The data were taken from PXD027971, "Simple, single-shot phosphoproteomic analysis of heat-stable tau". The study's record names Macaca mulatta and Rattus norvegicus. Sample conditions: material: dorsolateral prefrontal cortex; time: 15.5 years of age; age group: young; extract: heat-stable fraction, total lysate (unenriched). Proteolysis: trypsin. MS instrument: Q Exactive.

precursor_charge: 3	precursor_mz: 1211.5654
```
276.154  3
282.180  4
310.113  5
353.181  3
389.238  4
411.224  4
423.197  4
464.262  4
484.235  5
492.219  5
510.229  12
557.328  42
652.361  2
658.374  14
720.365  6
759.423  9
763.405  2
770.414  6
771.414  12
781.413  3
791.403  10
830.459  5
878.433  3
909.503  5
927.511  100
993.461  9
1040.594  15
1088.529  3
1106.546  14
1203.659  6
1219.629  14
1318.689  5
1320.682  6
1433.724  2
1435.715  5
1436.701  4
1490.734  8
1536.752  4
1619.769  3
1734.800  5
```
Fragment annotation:
y2 +EK 276.154
y3 +L 389.238
y5 +PA 557.328
y6 +T 658.374
y7 +T 759.423
y8 +A 830.459
y9 +P 927.511
y9 2+ 464.262
y10 +L 1040.594
y11 +Y 1203.659
y12 +D 1318.689
y13 +D 1433.724
y14 +G 1490.734
y15 +E 1619.769
y16 +D 1734.800
b3 +GHD 310.113
b4 +L 423.197
b5 +S 510.229
b7 +PL 720.365
b8 +A 791.403
b9 +S 878.433
b10 +D 993.461
b11 +I 1106.546
b12 +L 1219.629
b13 +T 1320.682
b14 +N[Deamidated] 1435.715
b15 +T 1536.752
y9-H2O 909.503
b5-H2O 492.219
b11-H2O 1088.529
a8 763.405
int(PLA) 282.180
int(PALE) 411.224
int(PLASD) 484.235
What it could be:
1. GHDLSPLASDILTN[Deamidated]TSGSMDEGDDYLPATTPALEK, probability 98%
Modifications: deamidation on N14 | Molecular formula: C154H242N38O61S | Precursor mass error: +0.6 ppm | Bonds covered: 26 of 34 | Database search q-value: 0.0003 | Neutral mass: 3631.674 Da | Stretches of unproven order: G1-D3, P6-L7, S16-M19, P31-A32, E34-K35